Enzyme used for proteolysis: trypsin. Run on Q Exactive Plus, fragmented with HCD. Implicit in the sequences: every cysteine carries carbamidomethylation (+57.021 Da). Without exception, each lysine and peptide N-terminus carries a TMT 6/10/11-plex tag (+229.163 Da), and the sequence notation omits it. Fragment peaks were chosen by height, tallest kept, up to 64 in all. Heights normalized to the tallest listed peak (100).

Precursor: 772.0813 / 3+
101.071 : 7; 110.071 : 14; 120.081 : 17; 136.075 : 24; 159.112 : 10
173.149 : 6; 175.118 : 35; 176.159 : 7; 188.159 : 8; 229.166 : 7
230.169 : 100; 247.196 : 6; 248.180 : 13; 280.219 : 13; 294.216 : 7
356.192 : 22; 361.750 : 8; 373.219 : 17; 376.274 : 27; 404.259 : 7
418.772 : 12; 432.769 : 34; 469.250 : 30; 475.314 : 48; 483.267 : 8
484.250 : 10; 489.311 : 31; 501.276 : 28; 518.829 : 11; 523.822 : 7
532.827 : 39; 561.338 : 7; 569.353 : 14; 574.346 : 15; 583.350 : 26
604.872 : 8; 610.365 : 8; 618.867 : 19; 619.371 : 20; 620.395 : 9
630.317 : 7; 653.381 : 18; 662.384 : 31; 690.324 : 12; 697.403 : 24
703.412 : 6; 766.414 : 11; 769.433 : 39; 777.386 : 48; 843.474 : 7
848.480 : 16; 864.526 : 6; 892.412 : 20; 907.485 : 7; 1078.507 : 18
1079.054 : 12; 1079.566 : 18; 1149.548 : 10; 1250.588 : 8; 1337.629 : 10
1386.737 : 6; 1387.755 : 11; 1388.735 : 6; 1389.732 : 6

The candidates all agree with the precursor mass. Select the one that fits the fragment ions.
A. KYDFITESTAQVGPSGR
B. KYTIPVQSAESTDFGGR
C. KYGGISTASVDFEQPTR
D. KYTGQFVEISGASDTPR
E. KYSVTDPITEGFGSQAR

C fits best.

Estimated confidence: almost certain, 99%
Interpreted peaks: 101.071 -> imm(Q) | 120.081 -> imm(F) | 136.075 -> imm(Y) | 175.118 -> y1 | 230.169 -> whole tag | 294.216 -> b1(2+) | 356.192 -> y3-NH3 | 373.219 -> y3 | 404.259 -> b3(2+) | 432.769 -> b4(2+) | 483.267 -> y4-H2O | 484.250 -> y4-NH3 | 489.311 -> b5(2+) | 501.276 -> y4 | 523.822 -> b6-H2O(2+) | 532.827 -> b6(2+) | 574.346 -> b7-H2O(2+) | 583.350 -> b7(2+) | 618.867 -> b8(2+) | 619.371 -> b8(2+) iso1 | 630.317 -> y5 | 653.381 -> b9-H2O(2+) | 662.384 -> b9(2+) | 703.412 -> b10-NH3(2+) | 766.414 -> p-NH3(3+) | 769.433 -> b11(2+) | 777.386 -> y6 | 864.526 -> b4 | 892.412 -> y7 | 907.485 -> b13(2+) | 1078.507 -> y9 | 1149.548 -> y10 | 1250.588 -> y11 | 1337.629 -> y12